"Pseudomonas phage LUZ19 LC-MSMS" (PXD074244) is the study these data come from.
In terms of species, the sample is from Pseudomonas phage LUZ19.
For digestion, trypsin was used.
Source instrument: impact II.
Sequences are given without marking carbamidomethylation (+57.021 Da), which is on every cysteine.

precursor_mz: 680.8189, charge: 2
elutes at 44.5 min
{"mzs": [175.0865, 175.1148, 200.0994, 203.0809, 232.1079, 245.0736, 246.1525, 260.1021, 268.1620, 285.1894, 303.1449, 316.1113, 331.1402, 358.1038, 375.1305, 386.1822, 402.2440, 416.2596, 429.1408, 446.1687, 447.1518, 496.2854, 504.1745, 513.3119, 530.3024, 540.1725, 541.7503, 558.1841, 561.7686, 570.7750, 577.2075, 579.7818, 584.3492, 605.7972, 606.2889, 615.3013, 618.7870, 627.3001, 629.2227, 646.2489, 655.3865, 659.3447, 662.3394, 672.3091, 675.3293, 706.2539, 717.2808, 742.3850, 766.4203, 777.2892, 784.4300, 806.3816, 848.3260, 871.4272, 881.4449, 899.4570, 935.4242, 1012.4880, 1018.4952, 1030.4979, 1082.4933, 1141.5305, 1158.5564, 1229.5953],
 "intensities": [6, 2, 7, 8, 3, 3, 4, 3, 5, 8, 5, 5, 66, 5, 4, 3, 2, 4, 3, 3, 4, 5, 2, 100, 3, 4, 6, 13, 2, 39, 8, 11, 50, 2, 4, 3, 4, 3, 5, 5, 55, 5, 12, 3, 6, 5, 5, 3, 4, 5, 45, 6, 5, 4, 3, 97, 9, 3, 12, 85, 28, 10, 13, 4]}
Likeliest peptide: MAQMDEAAPGLAR (0.99)
Monoisotopic mass: 1359.6275 Da
Mass error: -3.1 ppm
Intensity explained: 78%
Bond coverage: 10 of 12
Protein match: Internal virion protein (gp37, A9J7C5)
Position in protein: 766-778
Measured neutral mass: 1359.623 Da
Order taken from the database: G10-L11, A12-R13
Peak labels:
175.0865  a2
203.0809  b2
246.1525  y2
303.1449  a3
316.1113  int DEA
331.1402  b3
375.1305  int QMD
416.2596  y4
446.1687  int AQMD
447.1518  int MDEA
496.2854  y5-17
504.1745  int QMDE
513.3119  y5
570.7750  y11-18^2
577.2075  b5
579.7818  y11^2
584.3492  y6
606.2889  y12-18^2
615.3013  y12^2
655.3865  y7
672.3091  parent-17^2
706.2539  b6
766.4203  y8-18
777.2892  b7
784.4300  y8
848.3260  b8
881.4449  y9-18
899.4570  y9
1012.4880  y10-18
1030.4979  y10
1141.5305  y11-17
1158.5564  y11
1229.5953  y12